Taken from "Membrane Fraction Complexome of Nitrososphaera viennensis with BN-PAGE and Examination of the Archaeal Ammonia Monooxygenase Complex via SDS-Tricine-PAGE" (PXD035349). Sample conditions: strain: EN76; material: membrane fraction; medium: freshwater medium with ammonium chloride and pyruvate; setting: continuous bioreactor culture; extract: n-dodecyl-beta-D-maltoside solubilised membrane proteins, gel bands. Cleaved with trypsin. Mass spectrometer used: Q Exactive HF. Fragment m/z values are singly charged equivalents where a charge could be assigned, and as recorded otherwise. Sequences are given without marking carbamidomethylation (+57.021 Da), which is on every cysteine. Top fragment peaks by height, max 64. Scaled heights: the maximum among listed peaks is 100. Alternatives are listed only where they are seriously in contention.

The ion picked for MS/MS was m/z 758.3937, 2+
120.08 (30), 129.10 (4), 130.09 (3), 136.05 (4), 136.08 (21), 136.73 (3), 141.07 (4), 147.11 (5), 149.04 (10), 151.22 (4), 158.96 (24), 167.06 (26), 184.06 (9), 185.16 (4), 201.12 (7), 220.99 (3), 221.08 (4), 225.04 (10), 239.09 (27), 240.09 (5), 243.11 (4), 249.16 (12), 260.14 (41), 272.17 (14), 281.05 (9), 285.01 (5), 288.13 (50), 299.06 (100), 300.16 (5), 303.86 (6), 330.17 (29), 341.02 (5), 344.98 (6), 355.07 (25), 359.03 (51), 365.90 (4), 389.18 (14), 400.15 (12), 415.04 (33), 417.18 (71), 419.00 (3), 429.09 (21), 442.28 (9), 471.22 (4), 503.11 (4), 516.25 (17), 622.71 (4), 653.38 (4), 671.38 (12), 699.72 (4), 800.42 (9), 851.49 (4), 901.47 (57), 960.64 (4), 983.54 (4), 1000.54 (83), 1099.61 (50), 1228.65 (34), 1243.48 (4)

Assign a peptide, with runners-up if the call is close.
[Delta:H(2)C(2)]-NFEVVTETQGLPR
Chance of being right: 85%
Competing matches: something else - 15%

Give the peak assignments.
immonium F	120.08
b1	141.07
internal-VT	201.12
a2	260.14
y2	272.17
b2	288.13
a3	389.18
b3-NH3	400.15
b3	417.18
y4	442.28
b4	516.25
y6	671.38
y7	800.42
y8	901.47
y9	1000.54
y10	1099.61
y11	1228.65

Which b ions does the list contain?
b1, b2, b3 and b4.

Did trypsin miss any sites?
Zero missed sites.